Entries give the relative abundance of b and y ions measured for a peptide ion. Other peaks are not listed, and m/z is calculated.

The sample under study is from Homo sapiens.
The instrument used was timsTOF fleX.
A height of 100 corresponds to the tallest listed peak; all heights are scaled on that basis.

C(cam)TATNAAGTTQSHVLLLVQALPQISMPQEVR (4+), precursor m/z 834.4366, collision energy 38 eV
846.4138	91	y7
870.4409	100	b17++
919.9751	19	b18++
949.4044	83	b10
959.4979	60	y8
984.0044	70	b19++
1019.5229	72	b20++
1076.0649	53	b21++
1124.5913	43	b22++
1184.6093	21	y10

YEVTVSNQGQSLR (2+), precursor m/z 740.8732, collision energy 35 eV
793.3727	45	b7
802.4166	50	y7
889.4486	64	y8
921.4312	46	b8
978.4527	31	b9
988.5170	100	y9
1089.5647	19	y10
1188.6332	29	y11

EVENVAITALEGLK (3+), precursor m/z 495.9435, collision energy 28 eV
731.4298	27	y7
844.5139	100	y8
915.5510	50	y9
927.4782	48	b9

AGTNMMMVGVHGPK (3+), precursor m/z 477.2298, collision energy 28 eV
679.8225	100	y13++
693.4042	15	y7
824.4447	52	y8
955.4852	37	y9
1086.5256	44	y10

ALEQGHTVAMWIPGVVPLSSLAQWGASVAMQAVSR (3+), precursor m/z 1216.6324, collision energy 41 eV
669.3372	45	b12++
831.4250	36	y16++
845.4427	52	b16++
861.4611	41	y8
907.4632	33	b9
948.4931	59	y9
950.5111	61	b18++
980.0095	88	y19++
994.0271	52	b19++
1019.5302	47	y10
1029.5437	69	y20++
1038.5037	41	b10
1076.5518	80	y11
1079.0779	100	y21++
1129.6038	62	b22++
1156.1150	95	y23++
1193.6331	92	b23++
1212.6570	77	y24++

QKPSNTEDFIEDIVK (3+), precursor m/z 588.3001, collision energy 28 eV
705.3434	95	y12++
863.4873	82	y7
900.4058	14	b8
978.5142	75	y8
1047.4741	100	b9
1107.5569	33	y9

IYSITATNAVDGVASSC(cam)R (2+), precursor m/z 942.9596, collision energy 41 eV
509.2137	83	y4
736.3406	100	y7
851.3676	73	y8
935.4833	46	b9
950.4360	67	y9
1376.7056	21	b14

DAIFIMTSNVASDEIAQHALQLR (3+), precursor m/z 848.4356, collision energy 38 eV
832.9394	46	y15++
876.4554	81	y16++
926.9792	55	y17++
936.5374	28	y8
992.4995	100	y18++
993.4710	59	b9
1049.0415	49	y19++
1049.6215	11	y9
1092.5394	70	b10
1122.5757	56	y20++
1178.6641	37	y10